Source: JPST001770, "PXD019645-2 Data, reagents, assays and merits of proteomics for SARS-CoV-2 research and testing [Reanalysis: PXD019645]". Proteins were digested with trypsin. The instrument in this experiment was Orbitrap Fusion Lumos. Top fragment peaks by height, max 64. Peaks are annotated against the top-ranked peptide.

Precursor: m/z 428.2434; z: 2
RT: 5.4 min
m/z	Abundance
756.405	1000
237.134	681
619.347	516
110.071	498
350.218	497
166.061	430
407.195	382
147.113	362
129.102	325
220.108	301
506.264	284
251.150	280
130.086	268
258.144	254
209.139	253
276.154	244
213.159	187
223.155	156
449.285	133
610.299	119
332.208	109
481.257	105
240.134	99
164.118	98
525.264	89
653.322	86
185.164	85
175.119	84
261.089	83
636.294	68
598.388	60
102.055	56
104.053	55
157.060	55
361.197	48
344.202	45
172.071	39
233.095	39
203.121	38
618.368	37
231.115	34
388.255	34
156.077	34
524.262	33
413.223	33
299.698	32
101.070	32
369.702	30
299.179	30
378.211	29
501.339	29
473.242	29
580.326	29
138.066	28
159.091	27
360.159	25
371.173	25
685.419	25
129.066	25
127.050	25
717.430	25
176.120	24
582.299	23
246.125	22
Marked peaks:
147.113: y1 +K
276.154: y2 +E
407.195: y3 +M
506.264: y4 +V
619.347: y5 +L
756.405: y6 +H
237.134: b2 +VH
350.218: b3 +L
449.285: b4 +V
580.326: b5 +M
129.102: y1-H2O
130.086: y1-NH3
258.144: y2-H2O
369.702: y6-H2O^2
332.208: b3-H2O
209.139: a2
185.164: internal-LV-CO
203.121: internal-VM-CO
213.159: internal-LV
223.155: internal-HL-CO
231.115: internal-VM
233.095: internal-ME-CO
251.150: internal-HL
261.089: internal-ME
344.202: internal-LVM
360.159: internal-VME
473.242: internal-LVME
481.257: internal-HLVM
102.055: imm(E)
104.053: imm(M)
110.071: imm(H)
Candidates, best first:
#1 VHLVMEK: 0.99
Calculated mass: 854.4684 Da | Error: +4.5 ppm | Intensity explained: 77% | Backbone bonds with an ion: 6 of 6 | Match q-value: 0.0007 | Precursor neutral mass: 854.472 Da | Order taken from the database: none